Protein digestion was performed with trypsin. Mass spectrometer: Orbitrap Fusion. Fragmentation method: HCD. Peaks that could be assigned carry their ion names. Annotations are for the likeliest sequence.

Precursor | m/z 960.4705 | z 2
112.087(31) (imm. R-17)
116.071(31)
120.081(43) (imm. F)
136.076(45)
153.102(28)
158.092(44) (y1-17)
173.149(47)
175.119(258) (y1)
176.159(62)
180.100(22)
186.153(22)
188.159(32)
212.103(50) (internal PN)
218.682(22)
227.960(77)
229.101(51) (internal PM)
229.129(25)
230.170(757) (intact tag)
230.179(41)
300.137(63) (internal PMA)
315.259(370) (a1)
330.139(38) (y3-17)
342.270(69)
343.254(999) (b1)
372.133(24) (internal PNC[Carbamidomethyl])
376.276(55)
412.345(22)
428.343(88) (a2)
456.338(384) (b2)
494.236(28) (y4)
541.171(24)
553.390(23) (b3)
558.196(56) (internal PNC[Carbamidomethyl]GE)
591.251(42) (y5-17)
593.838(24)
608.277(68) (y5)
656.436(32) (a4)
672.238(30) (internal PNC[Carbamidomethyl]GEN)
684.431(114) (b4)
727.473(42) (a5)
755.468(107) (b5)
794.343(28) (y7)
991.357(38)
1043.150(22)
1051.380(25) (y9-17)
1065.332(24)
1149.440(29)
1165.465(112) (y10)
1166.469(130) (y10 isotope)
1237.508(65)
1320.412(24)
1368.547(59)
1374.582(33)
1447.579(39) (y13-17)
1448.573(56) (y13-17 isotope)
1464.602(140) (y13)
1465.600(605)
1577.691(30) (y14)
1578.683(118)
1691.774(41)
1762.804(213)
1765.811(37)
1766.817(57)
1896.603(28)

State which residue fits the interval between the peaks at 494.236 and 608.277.
Observed difference: 114.041. Matching residue: asparagine (N). Residue mass: 114.043.

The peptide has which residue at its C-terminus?
Arginine (R)

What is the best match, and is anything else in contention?
[TMT6plex]-LLPMAPNC[Carbamidomethyl]GENFGDR 99%

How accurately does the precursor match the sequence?
Taking 960.4689 as the calculated m/z, the error equals +1.7 ppm.

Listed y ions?
y1, y4, y5, y7, y10, y13 and y14.

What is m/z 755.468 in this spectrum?
m/z 755.468 = b5; the first 5 residues (LLPMA), charge 1+.